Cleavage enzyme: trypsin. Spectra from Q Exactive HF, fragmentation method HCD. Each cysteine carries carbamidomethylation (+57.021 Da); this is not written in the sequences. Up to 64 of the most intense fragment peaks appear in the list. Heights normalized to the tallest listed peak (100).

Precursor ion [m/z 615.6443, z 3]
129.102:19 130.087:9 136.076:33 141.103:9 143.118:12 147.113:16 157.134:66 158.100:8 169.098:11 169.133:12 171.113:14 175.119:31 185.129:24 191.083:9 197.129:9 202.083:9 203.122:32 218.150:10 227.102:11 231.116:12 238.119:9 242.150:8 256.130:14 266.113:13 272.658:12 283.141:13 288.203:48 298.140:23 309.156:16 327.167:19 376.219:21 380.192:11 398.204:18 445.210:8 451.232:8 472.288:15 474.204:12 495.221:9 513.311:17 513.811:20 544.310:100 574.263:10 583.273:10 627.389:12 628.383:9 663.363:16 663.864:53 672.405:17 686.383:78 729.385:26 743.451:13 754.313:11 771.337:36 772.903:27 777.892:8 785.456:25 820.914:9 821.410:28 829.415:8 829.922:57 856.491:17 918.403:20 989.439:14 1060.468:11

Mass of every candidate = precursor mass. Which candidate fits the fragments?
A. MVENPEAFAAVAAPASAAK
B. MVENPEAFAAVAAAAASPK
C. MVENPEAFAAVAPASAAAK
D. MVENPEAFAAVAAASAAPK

MVENPEAFAAVAAPASAAK, candidate A. The b and y ion matches total 14 for A, 12 for B, 11 for C and 12 for D.

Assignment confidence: 99%
Peak annotations: 147.113 -> y1; 218.150 -> y2; 376.219 -> y4; 544.310 -> y6; 272.658 -> y6^2+; 686.383 -> y8; 785.456 -> y9; 856.491 -> y10; 231.116 -> b2; 474.204 -> b4; 771.337 -> b7; 918.403 -> b8; 989.439 -> b9; 1060.468 -> b10; 129.102 -> y1-H2O; 130.087 -> y1-NH3; 754.313 -> b7-NH3; 203.122 -> a2; 238.119 -> int. PAS-H2O; 242.150 -> int. AAV; 256.130 -> int. PAS; 298.140 -> int. PEA; 327.167 -> int. APAS; 398.204 -> int. PASAA; 445.210 -> int. PEAF